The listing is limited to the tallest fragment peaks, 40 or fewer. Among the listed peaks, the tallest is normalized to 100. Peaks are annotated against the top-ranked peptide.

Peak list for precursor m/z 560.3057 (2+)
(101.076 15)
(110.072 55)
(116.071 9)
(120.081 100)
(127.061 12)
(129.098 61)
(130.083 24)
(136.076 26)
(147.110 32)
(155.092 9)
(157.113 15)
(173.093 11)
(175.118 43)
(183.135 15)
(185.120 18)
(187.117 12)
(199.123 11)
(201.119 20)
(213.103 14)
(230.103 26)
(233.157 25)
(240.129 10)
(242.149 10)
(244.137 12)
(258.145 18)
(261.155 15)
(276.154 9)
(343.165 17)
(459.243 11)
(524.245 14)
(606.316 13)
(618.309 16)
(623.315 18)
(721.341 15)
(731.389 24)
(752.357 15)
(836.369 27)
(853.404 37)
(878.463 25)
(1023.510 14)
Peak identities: y1 at 147.110 | y2 at 276.154 | y5 at 618.309 | y6 at 731.389 | y7 at 878.463 | b3 at 242.149 | y2-H2O at 258.145 | immonium F at 120.081
Potential peptides: {"GAIFLNDIEK": 0.99}
Modifications: none; Formula: C51H82N12O16; Monoisotopic mass: 1118.5972 Da; Share of listed intensity explained: 27%; Cleavages seen: 5 of 9; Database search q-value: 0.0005; Precursor neutral mass: 1118.597 Da; Residues the ladder does not order: G1-I3, N6-I8

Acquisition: The origin of the sample is Campylobacter jejuni subsp. jejuni 81116. The study characterises the oxidative Dsb disulfide-bond system of Campylobacter jejuni, combining structural and biochemical work on two monomeric DsbA proteins. Comparative proteomics of periplasmic extracts compared wild-type cells with a double mutant lacking DsbA1 and C8J_1298, with three biological replicates each, to identify Dsb substrates. Sample details: strain: 81116; genome: CP000814; material: cells; extract: periplasmic proteins (osmotic shock, TCA precipitation); medium: BHI with 5% fetal bovine serum; time: 16-18 h; setting: microaerobic, 37 °C. The sample was digested using trypsin. Tandem mass spectra were obtained on Q Exactive.